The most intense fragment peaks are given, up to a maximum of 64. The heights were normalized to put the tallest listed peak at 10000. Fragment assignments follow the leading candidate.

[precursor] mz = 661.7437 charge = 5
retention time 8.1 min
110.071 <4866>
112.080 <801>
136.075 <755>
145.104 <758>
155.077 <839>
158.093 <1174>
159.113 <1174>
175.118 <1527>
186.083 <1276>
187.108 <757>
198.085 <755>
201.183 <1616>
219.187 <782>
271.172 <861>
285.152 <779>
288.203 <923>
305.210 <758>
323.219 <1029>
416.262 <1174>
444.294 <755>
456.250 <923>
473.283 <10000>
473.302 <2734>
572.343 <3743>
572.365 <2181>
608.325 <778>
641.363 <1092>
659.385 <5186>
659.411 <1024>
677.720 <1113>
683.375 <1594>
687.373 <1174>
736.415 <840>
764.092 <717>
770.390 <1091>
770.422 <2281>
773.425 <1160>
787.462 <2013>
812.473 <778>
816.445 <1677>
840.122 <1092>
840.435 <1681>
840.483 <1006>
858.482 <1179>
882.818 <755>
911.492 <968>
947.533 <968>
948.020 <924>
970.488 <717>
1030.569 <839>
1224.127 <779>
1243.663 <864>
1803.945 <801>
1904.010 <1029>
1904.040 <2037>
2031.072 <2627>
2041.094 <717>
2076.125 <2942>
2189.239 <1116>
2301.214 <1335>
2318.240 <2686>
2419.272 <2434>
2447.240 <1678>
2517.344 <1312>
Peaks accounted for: 175.118: y1 +R | 288.203: y2 +L | 416.262: y3 +Q | 473.283: y4 +G | 572.343: y5 +V | 659.385: y6 +S | 787.462: y7 +Q | 858.482: y8 +A | 456.250: y12^3 | 840.483: b4 | 736.415: b9^2 | 2076.125: b14 | 2189.239: b15 +I | 2318.240: b16 +E | 773.425: b16^3 | 2447.240: b17 +E | 1224.127: b17^2 | 816.445: b17^3 | 840.122: b18^3 +A | 882.818: b19^3 +Q | 158.093: y1-NH3 | 271.172: y2-NH3 | 641.363: y6-H2O | 770.422: y7-NH3 | 970.488: y9-NH3 | 1243.663: b7-NH3 | 2301.214: b16-NH3 | 812.473: a4 | 159.113: internal SV-CO | 187.108: internal SV | 285.152: internal VGQ | 110.071: imm. H | 136.075: imm. Y | 305.210: tag ion
Best match: (+304.21)-RQNHTYRPNRPLTHIEEAQSVGQLR, 99%
Mods: an iTRAQ 8-plex tag on the N-terminus
Share of listed intensity explained: 62%
Cleavages seen: 14 of 24
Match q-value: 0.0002
Residues the ladder does not order: R1-H4, T5-N9, R10-T13

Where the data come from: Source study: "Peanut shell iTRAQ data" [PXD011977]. This one is from Arachis hypogaea. Sample details: run type: fraction series; material: shell; extract: high-pH reversed-phase peptide fraction; itraq channels: mixed treatment conditions. The proteins had been digested by trypsin. Acquisition instrument: TripleTOF 5600.